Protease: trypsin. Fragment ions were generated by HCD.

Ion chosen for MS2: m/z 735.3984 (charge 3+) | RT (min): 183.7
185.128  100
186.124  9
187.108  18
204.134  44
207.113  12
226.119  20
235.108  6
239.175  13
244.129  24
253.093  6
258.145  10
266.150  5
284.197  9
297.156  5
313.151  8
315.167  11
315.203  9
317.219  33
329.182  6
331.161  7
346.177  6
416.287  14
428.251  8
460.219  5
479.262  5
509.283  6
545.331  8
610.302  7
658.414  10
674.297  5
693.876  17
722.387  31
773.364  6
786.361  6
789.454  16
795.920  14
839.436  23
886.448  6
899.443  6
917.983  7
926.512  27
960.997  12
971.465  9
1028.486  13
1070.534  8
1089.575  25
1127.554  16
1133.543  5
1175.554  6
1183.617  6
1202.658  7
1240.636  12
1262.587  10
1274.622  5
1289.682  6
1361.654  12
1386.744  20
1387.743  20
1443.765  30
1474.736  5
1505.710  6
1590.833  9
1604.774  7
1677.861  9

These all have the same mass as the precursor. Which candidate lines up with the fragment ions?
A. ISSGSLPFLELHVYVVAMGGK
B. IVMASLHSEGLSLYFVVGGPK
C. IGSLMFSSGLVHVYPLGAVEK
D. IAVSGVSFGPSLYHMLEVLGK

Best fit: D
Count the b and y ions that match: 1 for A, 1 for B, 1 for C and 22 for D.

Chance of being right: 0.99
Peaks accounted for: 185.128 -> b2, 186.124 -> y2-H2O, 187.108 -> y2-NH3, 204.134 -> y2, 207.113 -> int(SF-CO), 226.119 -> int(VSG-H2O), 235.108 -> int(SF), 244.129 -> int(VSG), 258.145 -> int(AVS), 284.197 -> b3, 315.167 -> int(AVSG), 317.219 -> y3, 331.161 -> int(SGVS), 416.287 -> y4, 428.251 -> b5, 545.331 -> y5, 658.414 -> y6, 693.876 -> y12^2, 722.387 -> y13^2, 789.454 -> y7, 795.920 -> y14^2, 839.436 -> y15^2, 926.512 -> y8, 960.997 -> y18^2, 1089.575 -> y9, 1202.658 -> y10, 1289.682 -> y11, 1386.744 -> y12, 1387.743 -> y12+i, 1443.765 -> y13, 1590.833 -> y14, 1677.861 -> y15